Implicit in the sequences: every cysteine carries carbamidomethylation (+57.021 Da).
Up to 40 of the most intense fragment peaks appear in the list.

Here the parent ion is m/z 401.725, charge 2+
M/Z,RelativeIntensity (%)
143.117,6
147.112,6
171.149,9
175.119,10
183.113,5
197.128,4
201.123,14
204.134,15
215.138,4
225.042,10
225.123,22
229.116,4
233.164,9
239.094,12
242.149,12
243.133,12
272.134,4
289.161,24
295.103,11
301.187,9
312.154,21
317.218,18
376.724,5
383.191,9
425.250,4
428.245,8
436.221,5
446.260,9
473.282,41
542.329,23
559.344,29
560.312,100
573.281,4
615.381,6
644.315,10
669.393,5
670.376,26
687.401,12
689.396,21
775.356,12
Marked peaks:
m/z 175.119: y1
m/z 183.113: internal IS-18
m/z 201.123: internal IS
m/z 215.138: a2
m/z 225.123: b2-18
m/z 242.149: internal ALG
m/z 243.133: b2
m/z 272.134: y3-17
m/z 289.161: y3
m/z 312.154: b3-18
m/z 383.191: b4-18
m/z 473.282: y5
m/z 560.312: y6
Sequence: (ac)-SISALGGR
Posterior probability: 0.99
Modified residues: acetylation on the N-terminus
Chemical formula: C33H59N11O12
Calculated monoisotopic mass: 801.4345 Da
Share of listed intensity explained: 49%
Species: Homo sapiens
Precursor neutral mass: 801.435 Da
Order not shown by the fragments: S1-I2, A4-L5

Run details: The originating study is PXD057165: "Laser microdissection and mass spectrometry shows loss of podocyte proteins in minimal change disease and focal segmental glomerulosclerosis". In terms of species, the sample is from Homo sapiens. For digestion, trypsin was used. Instrument | Q Exactive.